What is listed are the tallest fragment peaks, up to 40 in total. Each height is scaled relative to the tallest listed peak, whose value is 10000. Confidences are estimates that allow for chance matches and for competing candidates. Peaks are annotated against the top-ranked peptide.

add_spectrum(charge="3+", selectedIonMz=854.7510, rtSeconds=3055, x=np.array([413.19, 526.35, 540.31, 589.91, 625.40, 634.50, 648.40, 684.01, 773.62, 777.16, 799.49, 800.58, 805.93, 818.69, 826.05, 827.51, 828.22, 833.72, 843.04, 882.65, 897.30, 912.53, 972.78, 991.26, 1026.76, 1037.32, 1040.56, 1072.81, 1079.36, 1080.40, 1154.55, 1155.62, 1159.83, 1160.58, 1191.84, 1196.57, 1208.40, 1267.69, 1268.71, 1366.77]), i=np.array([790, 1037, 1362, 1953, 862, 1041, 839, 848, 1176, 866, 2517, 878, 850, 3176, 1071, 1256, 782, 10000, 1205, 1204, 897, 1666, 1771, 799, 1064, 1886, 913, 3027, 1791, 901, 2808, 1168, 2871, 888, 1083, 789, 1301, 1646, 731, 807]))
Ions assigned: 413.19 = y3 +HEK; 526.35 = y4 +L; 625.40 = y5 +V; 799.49 = y6 +C(pam); 912.53 = y7 +L; 1040.56 = y8 +Q; 1154.55 = y9 +N; 1267.69 = y10 +L; 634.50 = y10²⁺; 1366.77 = y11 +V; 684.01 = y11²⁺; 777.16 = y13²⁺ +SV; 833.72 = y14²⁺ +L; 972.78 = y16²⁺ +DY; 1037.32 = y17²⁺ +E; 1072.81 = y18²⁺ +A; 1159.83 = y19²⁺ +C(pam); 773.62 = y19³⁺; 805.93 = y20³⁺ +P; 897.30 = b7; 1196.57 = b10 +LSV; 648.40 = b11²⁺ +V; 826.05 = b14²⁺ +LNQ; 882.65 = b15²⁺ +L; 1079.36 = b9-H2O; 589.91 = b10-H2O²⁺; 1208.40 = y20²⁺ or b20²⁺; 800.58 = y6 isotope; 1080.40 = b9-H2O isotope; 1155.62 = y9 isotope; 1268.71 = y10 isotope
Match: M(ox)PC(pam)AEDYLSVVLNQLC(pam)VLHEK
Estimated confidence: 0.98
Elemental formula: C111H180N28O35S3; Theoretical neutral mass: 2561.2328 Da; Neutral mass: 2561.231 Da; Stretches of unproven order: D6-Y7, S9-V10, H19-K21

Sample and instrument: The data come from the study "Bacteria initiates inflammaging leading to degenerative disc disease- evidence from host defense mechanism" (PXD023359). Origin (species): Homo sapiens. Sample conditions: clinical group: degenerated disc. The protease used was trypsin. MS/MS on LTQ Orbitrap Velos, fragmentation by CID. Low-resolution MS/MS; allow 0.5 m/z on fragment masses.